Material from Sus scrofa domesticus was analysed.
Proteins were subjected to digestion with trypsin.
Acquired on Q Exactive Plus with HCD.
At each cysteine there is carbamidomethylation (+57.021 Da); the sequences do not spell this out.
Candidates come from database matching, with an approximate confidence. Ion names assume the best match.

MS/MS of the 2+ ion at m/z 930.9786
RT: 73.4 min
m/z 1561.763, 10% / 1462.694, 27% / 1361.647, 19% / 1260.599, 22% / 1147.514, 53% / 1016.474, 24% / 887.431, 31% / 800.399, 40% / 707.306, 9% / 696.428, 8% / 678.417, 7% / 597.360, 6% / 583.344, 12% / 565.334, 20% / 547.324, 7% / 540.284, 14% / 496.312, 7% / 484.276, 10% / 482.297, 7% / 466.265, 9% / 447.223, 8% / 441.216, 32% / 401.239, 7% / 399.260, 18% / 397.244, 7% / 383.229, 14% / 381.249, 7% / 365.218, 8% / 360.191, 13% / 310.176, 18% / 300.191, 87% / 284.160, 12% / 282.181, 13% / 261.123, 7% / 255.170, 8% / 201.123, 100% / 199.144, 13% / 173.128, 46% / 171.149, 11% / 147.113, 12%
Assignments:
  147.113 y1 +K
  310.176 y2 +Y
  441.216 y3 +M
  540.284 y4 +V
  800.399 y6 +PY
  887.431 y7 +S
  1016.474 y8 +E
  1147.514 y9 +M
  1260.599 y10 +I
  1361.647 y11 +T
  1462.694 y12 +T
  1561.763 y13 +V
  201.123 b2 +TV
  300.191 b3 +V
  399.260 b4 +V
  282.181 b3-H2O
  381.249 b4-H2O
  482.297 b5-H2O
  583.344 b6-H2O
  696.428 b7-H2O
  173.128 a2
  171.149 VV-CO internal
  199.144 VV internal
  261.123 PY internal
  360.191 PYV internal
  401.239 VVTT internal
  447.223 TTIM internal
Leading candidate: TVVVTTIMESPYVMYK (confidence 99%)
Modifications: none
Molecular formula: C85H137N17O25S2
Mass error: +0.7 ppm
Cleavages seen: 13 of 15
Measured neutral mass: 1859.943 Da
Stretches of unproven order: T1-V2, P11-Y12